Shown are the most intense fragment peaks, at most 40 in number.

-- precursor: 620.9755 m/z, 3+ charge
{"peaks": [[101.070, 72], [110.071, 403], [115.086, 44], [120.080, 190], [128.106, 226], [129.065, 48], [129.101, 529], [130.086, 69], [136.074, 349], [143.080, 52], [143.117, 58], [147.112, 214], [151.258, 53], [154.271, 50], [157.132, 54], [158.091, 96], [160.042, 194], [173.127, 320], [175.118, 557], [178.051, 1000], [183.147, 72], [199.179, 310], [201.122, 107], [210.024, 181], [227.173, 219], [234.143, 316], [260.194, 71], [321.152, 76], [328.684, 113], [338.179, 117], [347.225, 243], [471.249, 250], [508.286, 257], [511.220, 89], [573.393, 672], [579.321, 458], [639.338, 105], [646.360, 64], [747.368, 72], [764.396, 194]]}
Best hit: VTSNAHTLTGDGQAAVYR
Reliability: 90%
PTMs: none; Formula: C78H125N25O28; Mass error: -4.3 ppm; Share of listed intensity explained: 36%; Bond coverage: 6 of 17; Source protein: Succinate dehydrogenase flavoprotein subunit (dhsA, Q9KZ90); Protein positions: 211-228; Organism: Streptomyces coelicolor; Order taken from the database: V1-T2, S3-D11, G12-Q13, A15-V16
Labelled peaks:
101.070: imm Q
110.071: imm H
136.074: imm Y
158.091: y1-NH3
173.127: a2
175.118: y1
201.122: b2
321.152: y2-NH3
338.179: y2
508.286: y4
579.321: y5
747.368: y7-NH3
764.396: y7

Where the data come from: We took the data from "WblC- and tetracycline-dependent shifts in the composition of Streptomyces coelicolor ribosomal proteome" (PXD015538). The sample material stems from Streptomyces coelicolor A3(2). Sample details: strain: A3(2); material: 70S ribosome fraction; genotype: wblC deletion mutant; treatment: tetracycline; dose: 0.25 µg/ml; time: 2 h. The proteins were cleaved with trypsin. The instrument in this experiment was Q Exactive; ions were fragmented by HCD.